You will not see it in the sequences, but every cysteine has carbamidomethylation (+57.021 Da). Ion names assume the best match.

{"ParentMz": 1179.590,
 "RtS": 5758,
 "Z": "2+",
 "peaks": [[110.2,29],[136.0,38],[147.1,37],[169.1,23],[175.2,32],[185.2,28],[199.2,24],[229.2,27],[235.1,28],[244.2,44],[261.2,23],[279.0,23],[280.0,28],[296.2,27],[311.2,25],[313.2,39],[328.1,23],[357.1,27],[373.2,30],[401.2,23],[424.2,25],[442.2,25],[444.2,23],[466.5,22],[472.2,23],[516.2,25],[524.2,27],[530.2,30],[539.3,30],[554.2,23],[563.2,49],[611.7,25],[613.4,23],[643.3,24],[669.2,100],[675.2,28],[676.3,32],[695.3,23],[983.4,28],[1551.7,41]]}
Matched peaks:
175.2,y1
669.2,y5
983.4,y8
1551.7,y13
235.1,b2
563.2,b5
676.3,b6
244.2,y2-H2O
554.2,y4-H2O
136.0,imm. Y
Plausible peptides:
* AYEQAIMPVQMISQVPYFSR, probability 0.90
Modified residues: none
Formula: C107H164N26O30S2
Calculated mass: 2357.1548 Da
Explained intensity: 34%
Neutral mass: 2357.165 Da
Residues whose order the peaks leave open: A1-Y2, E3-A5, P8-I12, S13-V15, P16-S19

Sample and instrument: Organism: Salmonella phage SPN3US. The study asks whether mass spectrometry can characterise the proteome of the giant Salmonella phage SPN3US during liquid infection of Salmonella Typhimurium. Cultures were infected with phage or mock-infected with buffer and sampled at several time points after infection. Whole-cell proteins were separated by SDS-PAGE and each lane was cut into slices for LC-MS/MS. Sample details: material: cells; medium: M9CA medium with glucose. The protease used was trypsin. MS/MS acquired on Orbitrap Fusion Lumos. Fragment tolerance: 0.5 m/z.